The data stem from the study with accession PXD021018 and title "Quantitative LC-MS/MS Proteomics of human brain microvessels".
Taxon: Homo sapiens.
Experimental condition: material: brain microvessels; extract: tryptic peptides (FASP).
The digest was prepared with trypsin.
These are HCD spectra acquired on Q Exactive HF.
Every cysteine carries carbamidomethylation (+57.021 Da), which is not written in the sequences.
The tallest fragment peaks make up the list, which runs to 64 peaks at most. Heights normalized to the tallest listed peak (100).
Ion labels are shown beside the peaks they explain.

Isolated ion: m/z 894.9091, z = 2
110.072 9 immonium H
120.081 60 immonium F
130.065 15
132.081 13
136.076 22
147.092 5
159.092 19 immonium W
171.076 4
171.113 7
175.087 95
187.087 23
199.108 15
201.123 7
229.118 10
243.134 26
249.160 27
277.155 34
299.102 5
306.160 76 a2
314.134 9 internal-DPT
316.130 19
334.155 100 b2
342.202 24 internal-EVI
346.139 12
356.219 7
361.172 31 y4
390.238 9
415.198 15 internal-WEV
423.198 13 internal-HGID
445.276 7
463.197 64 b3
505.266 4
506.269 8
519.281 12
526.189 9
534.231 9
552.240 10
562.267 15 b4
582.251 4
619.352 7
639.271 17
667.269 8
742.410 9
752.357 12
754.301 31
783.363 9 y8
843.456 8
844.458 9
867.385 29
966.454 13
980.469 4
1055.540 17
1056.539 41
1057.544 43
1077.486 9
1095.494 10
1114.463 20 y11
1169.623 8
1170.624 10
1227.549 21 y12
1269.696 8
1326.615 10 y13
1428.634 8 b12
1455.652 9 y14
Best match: FWEVISDEHGIDPTGS (prob. 85%)
Modifications: none; Formula: C80H113N19O28; Bond coverage: 6 of 15; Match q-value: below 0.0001; Observed mass: 1787.804 Da; Specificity: one end was not made by the enzyme; Residues the ladder does not order: F1-W2, S6-E8, H9-D12, P13-S16